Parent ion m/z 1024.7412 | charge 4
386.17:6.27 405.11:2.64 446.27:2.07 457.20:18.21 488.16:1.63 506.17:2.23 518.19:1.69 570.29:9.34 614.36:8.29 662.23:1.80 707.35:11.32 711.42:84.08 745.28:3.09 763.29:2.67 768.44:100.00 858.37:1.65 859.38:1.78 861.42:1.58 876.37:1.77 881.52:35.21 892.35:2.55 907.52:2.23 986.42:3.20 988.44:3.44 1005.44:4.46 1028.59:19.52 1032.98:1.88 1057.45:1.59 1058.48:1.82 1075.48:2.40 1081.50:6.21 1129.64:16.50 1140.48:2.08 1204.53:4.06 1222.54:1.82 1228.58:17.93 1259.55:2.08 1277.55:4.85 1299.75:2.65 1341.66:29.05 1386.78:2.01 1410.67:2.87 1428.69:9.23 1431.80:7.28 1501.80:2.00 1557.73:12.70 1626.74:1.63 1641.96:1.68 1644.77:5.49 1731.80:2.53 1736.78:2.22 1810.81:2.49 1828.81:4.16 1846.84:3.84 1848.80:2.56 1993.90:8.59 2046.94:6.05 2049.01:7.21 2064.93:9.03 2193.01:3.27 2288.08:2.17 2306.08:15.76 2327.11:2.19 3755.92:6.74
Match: T[Formyl]GAQAIHPGYGFLSESSDFAQLC[Carbamidomethyl]EDSGLTFIGPPASAIR
Assignment confidence: tentative, 40%
Not ruled out: [Formyl]-TGAQAIHPGYGFLSESSDFAQLC[Carbamidomethyl]EDSGLTFIGPPASAIR [tentative, 40%]; another sequence or form [speculative, 20%]
The site of the modification is ambiguous.
Observed mass: 4094.936 Da
Fragment assignments under the best match: 386.17 b4; 405.11 internal C[Carbamidomethyl]ED; 446.27 y4; 457.20 b5; 518.19 internal LC[Carbamidomethyl]ED; 570.29 b6; 614.36 y6; 707.35 b7; 711.42 y7; 768.44 y8; 861.42 b9; 881.52 y9; 988.44 b19-18^2; 1028.59 y10; 1032.98 b20^2; 1081.50 b11; 1129.64 y11; 1228.58 b12; 1299.75 y13; 1341.66 b13; 1386.78 y14; 1410.67 b14-18; 1428.69 b14; 1501.80 y15; 1557.73 b15; 1644.77 b16; 1731.80 b17; 1828.81 b18-18; 1846.84 b18; 1993.90 b19; 2064.93 b20; 2193.01 b21; 2288.08 b22-18; 2306.08 b22

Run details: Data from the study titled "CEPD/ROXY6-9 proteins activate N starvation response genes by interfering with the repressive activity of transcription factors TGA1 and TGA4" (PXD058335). Derived from Arabidopsis thaliana. The sample: strain: Col-0; material: root; treatment: biotin 150 µM, 1 h; extract: streptavidin pull-down of biotinylated proteins. Proteolytic enzyme: trypsin. Which instrument? Q Exactive HF. The peak lists were processed by MaxQuant, which moves fragments of known charge to their 1+ m/z.